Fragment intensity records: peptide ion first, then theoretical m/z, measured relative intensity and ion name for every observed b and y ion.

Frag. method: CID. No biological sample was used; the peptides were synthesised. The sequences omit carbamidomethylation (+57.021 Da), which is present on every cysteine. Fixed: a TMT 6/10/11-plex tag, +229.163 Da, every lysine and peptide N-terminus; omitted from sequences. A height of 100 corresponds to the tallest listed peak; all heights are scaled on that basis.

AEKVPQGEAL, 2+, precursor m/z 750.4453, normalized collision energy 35
649.379  100 b8++
684.898  48 b9++
886.576  43 b4
556.347  31 b6++
614.314  29 y6
787.508  17 b3
584.858  16 b7++
430.250  13 b2
1070.641  6 y8
1199.683  4 y9
492.318  3 b5++
713.383  3 y7
301.207  2 b1
1111.688  1 b6

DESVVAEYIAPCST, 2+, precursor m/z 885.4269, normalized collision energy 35
1306.673  100 b10
1235.636  58 b9
464.181  46 y4
535.218  31 y5
811.365  30 y7
959.488  29 b7
1122.552  12 b8
648.302  9 y6
345.197  8 b1
759.409  8 b5
830.446  7 b6
660.340  6 b4
1011.445  6 y9
1110.514  5 y10
940.408  4 y8
367.128  1 y3
474.240  1 b2
1296.614  1 y12
1425.657  1 y13

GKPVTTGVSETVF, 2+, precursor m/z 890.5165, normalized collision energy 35
758.443  100 b11++
807.977  50 b12++
707.919  44 b10++
643.398  15 b9++
599.882  13 b8++
644.450  9 b2
550.347  6 b7++
840.571  6 b4
1198.756  6 b8
941.618  3 b5
521.837  2 b6++
1042.666  2 b6
1414.831  2 b10
741.502  1 b3
1099.688  1 b7
1136.583  1 y11
1285.788  1 b9

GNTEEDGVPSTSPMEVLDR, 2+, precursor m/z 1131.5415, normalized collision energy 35
875.394  100 b6
1231.599  84 y11
1387.689  84 y13
1031.484  80 b8
932.416  25 b7
760.367  12 b5
859.434  10 y7
631.341  9 y5
946.466  8 y8
1631.758  7 y15
1502.716  6 y14
502.298  5 y4
1047.514  5 y9
1760.801  5 y16
1330.667  4 y12
1403.649  4 b12
401.235  3 b2
1215.569  3 b10
762.381  2 y6
931.428  2 y17++
1316.617  2 b11
1859.853  2 b16
403.230  1 y3
1861.848  1 y17
1972.937  1 b17

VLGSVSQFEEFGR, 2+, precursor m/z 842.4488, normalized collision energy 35
1355.659  100 y12
1242.575  81 y11
329.239  58 b1
999.453  49 y8
442.323  43 b2
1305.689  43 b10
1176.646  41 b9
508.251  38 y4
586.376  38 b4
685.445  38 b5
379.209  36 y3
900.535  30 b7
499.344  24 b3
1185.553  21 y10
772.477  18 b6
1047.604  18 b8
1098.521  18 y9
784.362  16 y6
1509.779  11 b12
637.294  8 y5
912.421  8 y7
500.230  6 y8++
1452.757  6 b11
456.714  4 y7++
621.791  1 y11++

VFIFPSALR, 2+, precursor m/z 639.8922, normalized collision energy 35
950.546  100 y8
736.460  58 b4
589.391  44 b3
329.239  41 b1
690.393  38 y6
476.307  37 b2
803.477  30 y7
543.325  25 y5
991.581  22 b7
1104.666  20 b8
920.544  8 b6
446.272  2 y4
475.777  2 y8++
288.203  1 y2
359.240  1 y3

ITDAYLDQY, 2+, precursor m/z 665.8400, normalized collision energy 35
906.513  100 b6
793.429  98 b5
1021.540  31 b7
630.366  27 b4
425.167  17 y3
538.251  15 y4
310.140  11 y2
701.314  7 y5
1149.599  6 b8
444.302  4 b2
343.254  3 b1
559.329  3 b3
772.351  1 y6
887.378  1 y7
988.426  1 y8

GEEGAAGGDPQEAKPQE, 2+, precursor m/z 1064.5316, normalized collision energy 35
973.442  100 b9
1155.621  73 y8
878.449  45 b14++
801.467  11 y5
673.335  8 b5
991.005  8 b16++
1327.669  8 y10
744.373  7 b6
730.430  6 y4
545.277  5 b3
1384.691  5 y11
1398.633  5 b13
1755.891  4 b14
416.234  3 b2
602.298  3 b4
858.415  3 b8
930.509  3 y6
1455.728  3 y12
1583.786  3 y14
1198.554  2 b11
373.172  1 y3
926.976  1 b15++
1270.648  1 y9
1526.765  1 y13

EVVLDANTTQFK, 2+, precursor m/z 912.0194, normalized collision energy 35
785.461  100 b5
1038.578  81 y7
557.350  37 b3
458.281  33 b2
1153.605  33 y8
1266.689  30 y9
359.213  25 b1
670.434  22 b4
967.541  20 y6
1365.758  17 y10
523.344  16 y2
856.498  15 b6
752.450  14 y4
376.276  12 y1
853.498  12 y5
651.403  11 y3
1464.826  11 y11
970.541  10 b7
1071.588  7 b8
1300.695  7 b10
1447.763  7 b11
633.848  2 y9++
1172.636  2 b9

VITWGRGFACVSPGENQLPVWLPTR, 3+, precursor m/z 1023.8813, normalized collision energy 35
1371.203  100 y24++
868.504  98 y7
1101.570  69 b18++
782.419  54 b12++
1506.806  42 y13
981.588  34 y8
1045.028  33 b17++
1563.830  33 b12
1349.212  32 b22++
1199.631  29 b20++
1223.690  28 y10
923.977  26 b15++
689.369  25 b10++
753.907  21 y13++
1292.670  21 b21++
1314.661  21 y23++
1593.838  20 y14
1264.137  18 y22++
980.999  17 b16++
672.383  13 y5
738.903  13 b11++
1448.262  13 b24++
1476.798  13 b11
486.303  11 y4
373.219  10 y3
1217.699  10 b9
329.239  9 b1
442.323  9 b2
1109.647  9 y9
1409.754  9 y12
543.370  8 b3
1171.097  8 y21++
1142.586  7 y20++
1150.096  7 b19++
859.456  6 b14++
942.572  6 b6
609.353  4 b9++
729.450  4 b4
771.451  4 y6
999.594  4 b7
1146.662  4 b8
1352.732  4 y11
1377.730  4 b10
1692.907  4 y15
471.790  3 b6++
786.471  3 b5
797.423  3 y14++
962.491  3 y17++
500.301  2 b7++
573.835  2 b8++
830.945  2 b13++
926.972  2 y16++
1846.947  2 b15
612.348  1 y10++
676.870  1 y11++
846.957  1 y15++
1036.025  1 y18++
1397.739  1 b23++
1852.937  1 y16
1923.974  1 y17
1960.990  1 b16

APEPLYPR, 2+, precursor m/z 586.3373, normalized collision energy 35
645.372  100 y5
527.303  91 b3
871.467  82 y7
301.207  48 b1
900.503  30 b6
737.440  16 b5
272.172  6 y2
435.235  3 y3
997.556  3 b7
175.119  2 y1
274.663  2 y4++
398.260  2 b2
436.237  2 y7++
548.319  2 y4
624.355  1 b4
774.414  1 y6